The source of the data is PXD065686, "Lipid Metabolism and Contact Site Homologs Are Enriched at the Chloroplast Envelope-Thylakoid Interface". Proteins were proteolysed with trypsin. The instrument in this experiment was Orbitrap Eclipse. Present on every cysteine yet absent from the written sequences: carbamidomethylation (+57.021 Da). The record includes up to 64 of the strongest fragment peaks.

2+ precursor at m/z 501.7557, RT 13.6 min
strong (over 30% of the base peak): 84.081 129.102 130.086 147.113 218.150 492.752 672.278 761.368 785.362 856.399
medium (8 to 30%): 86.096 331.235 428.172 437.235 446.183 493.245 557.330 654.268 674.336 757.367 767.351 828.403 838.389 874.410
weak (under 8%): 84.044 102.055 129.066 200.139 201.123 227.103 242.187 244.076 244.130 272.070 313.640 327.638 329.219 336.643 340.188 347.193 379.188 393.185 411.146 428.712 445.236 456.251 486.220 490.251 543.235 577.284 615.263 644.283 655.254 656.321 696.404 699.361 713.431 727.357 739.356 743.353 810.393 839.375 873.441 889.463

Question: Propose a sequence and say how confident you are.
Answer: ECRPELAK
ID confidence: 0.99
Not ruled out: none

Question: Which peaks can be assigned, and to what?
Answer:
imm. E-H2O	84.044
imm. K-NH3	84.081
imm. L/I	86.096
a1	102.055
y1-H2O	129.102
y1-NH3	130.086
y1	147.113
y2-H2O	200.139
y2-NH3	201.123
y2	218.150
int PE	227.103
b2-H2O	272.070
b5-H2O++	327.638
y3	331.235
b5++	336.643
int PEL	340.188
b6++	393.185
b3-H2O	428.172
y7++	437.235
b3	446.183
p-H2O++	492.752
p-NH3++	493.245
b4	543.235
y5	557.330
a5	644.283
b5-H2O	654.268
b5-NH3	655.254
b5	672.278
y6-NH3	696.404
y6	713.431
a6	757.367
b6-H2O	767.351
b6	785.362
a7	828.403
b7-H2O	838.389
b7-NH3	839.375
b7	856.399

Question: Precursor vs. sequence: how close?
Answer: Error in ppm: +0.4 (calculated m/z 501.7555).

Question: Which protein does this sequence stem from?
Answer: Violaxanthin de-epoxidase (KIW84_030223, A0A9D4XP18, Pisum sativum), residues 136 to 143 (not unique: other genes encoding it, 2).